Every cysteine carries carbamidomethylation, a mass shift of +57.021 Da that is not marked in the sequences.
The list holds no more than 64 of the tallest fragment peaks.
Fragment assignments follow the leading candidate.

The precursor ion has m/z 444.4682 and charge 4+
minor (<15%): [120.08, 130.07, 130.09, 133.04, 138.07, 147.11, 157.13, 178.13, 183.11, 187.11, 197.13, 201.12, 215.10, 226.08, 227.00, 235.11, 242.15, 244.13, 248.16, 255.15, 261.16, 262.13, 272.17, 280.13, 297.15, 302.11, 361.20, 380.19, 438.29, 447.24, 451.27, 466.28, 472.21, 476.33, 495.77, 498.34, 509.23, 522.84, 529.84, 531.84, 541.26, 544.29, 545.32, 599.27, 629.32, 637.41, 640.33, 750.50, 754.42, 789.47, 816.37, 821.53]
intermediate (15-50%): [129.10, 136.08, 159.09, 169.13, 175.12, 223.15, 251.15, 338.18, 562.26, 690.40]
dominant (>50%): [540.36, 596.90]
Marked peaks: 175.12: y1 | 338.18: y2 | 451.27: y3 | 816.37: b6 | 541.26: b9^2+ | 120.08: imm F | 133.04: imm C(cam) | 136.08: imm Y | 159.09: imm W
Likeliest peptide: KCGWFHPPANEIYR 60%; CGWFHPPANEIYRK 25%
Measured neutral mass: 1773.844 Da

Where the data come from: The sample comes from Homo sapiens. enzyme=trypsin. Fragmentation by HCD; spectra measured on Orbitrap Exploris 480.